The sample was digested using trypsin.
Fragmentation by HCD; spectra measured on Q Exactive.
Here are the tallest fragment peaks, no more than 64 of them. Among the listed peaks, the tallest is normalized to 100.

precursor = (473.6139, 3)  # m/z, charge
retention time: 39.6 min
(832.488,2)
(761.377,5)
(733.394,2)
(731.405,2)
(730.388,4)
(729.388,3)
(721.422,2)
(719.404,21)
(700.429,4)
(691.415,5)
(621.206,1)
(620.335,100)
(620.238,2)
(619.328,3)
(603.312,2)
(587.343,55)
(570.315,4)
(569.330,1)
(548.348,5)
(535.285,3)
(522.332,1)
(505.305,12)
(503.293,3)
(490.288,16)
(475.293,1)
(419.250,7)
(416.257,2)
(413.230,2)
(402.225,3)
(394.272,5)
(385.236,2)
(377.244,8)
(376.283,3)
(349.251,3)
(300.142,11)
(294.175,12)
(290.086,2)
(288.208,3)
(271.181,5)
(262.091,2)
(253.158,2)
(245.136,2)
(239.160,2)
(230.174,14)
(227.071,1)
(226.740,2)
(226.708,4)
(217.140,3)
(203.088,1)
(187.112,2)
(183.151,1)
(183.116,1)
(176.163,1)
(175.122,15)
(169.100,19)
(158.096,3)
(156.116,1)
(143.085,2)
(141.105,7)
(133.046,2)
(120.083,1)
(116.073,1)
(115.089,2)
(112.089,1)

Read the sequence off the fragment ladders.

Since the precursor at m/z 473.6139 has charge 3+, its neutral mass is 1417.820 Da.

y series, C-terminal residue first, counted from water plus a proton (19.018):
y1 175.122: +156.104 = R
y2 288.208: +113.086 = L/I
y3 419.250: +131.042 = M
y4 490.288: +71.038 = A
y5 587.343: +97.055 = P
y6 700.429: +113.086 = L/I
From the last y ion to the intact peptide (MH+): 718.40 = a gap (residues unknown)

b series | from N-terminus | start H+ (1.007):
b1 377.244: +376.237 = F with the terminal +229.16
b2 505.305: +128.061 = Q
b3 620.335: +115.030 = D
b4 719.404: +99.069 = V
b5 832.488: +113.084 = L/I

Peptide: [TMT6plex]-FQDVLPAMIR | calculated mass: 1417.795 Da. These steps cannot tell L from I.

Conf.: near certain, 99%
Peak identities: imm(R-NH3) (112.089), imm(F) (120.083), int PA-CO (141.105), y1-NH3 (158.096), int PA (169.100), y1 (175.122), int AM (203.088), int MI-CO (217.140), intact tag (230.174), int MI (245.136), y2-NH3 (271.181), y2 (288.208), y5(2+) (294.175), int PAM (300.142), a1 (349.251), b1 (377.244), y3-NH3 (402.225), int LPAM (413.230), y3 (419.250), y4 (490.288), b2 (505.305), y5-NH3 (570.315), y5 (587.343), b3-NH3 (603.312), b3 (620.335), a4 (691.415), y6 (700.429), b4 (719.404), b5 (832.488)